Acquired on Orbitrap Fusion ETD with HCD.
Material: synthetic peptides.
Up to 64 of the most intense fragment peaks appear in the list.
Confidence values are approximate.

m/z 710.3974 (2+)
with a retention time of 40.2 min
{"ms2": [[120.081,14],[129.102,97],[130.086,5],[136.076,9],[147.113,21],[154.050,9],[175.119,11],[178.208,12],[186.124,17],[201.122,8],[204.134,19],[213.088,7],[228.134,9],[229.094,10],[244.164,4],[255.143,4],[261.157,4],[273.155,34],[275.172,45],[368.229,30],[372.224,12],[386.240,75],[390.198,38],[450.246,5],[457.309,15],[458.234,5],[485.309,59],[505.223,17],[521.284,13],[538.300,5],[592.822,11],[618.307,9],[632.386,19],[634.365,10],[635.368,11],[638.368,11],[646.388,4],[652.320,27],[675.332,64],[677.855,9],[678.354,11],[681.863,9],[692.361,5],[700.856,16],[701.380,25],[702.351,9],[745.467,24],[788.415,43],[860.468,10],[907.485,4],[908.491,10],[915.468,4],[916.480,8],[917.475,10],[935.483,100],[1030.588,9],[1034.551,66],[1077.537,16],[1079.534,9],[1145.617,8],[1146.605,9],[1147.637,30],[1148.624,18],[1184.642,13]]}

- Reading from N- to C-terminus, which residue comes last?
  K, lysine.

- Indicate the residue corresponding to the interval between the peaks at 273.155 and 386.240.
  Observed 113.085, residue mass 113.084, matched to leucine or isoleucine (L/I).

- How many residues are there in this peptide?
  Length: 14 residues.

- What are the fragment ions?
  120.08	immonium F
129.10	y1-H2O
130.09	y1-NH3
147.11	y1
186.12	y2-H2O
204.13	y2
255.14	b3-H2O
261.16	internal FL
273.16	b3
275.17	y3
368.23	b4-H2O
386.24	b4
390.20	y4
457.31	a5
485.31	b5
505.22	y5
618.31	y6
638.37	y12 2+
675.33	y7
745.47	b7
788.42	y8
917.48	y9-H2O
935.48	y9
1030.59	b10
1034.55	y10
1145.62	b11
1146.61	b11 13C
1147.64	y11
1148.62	y11 13C

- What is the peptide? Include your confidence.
  SGKLVFLGLDN(deam)AGK - firm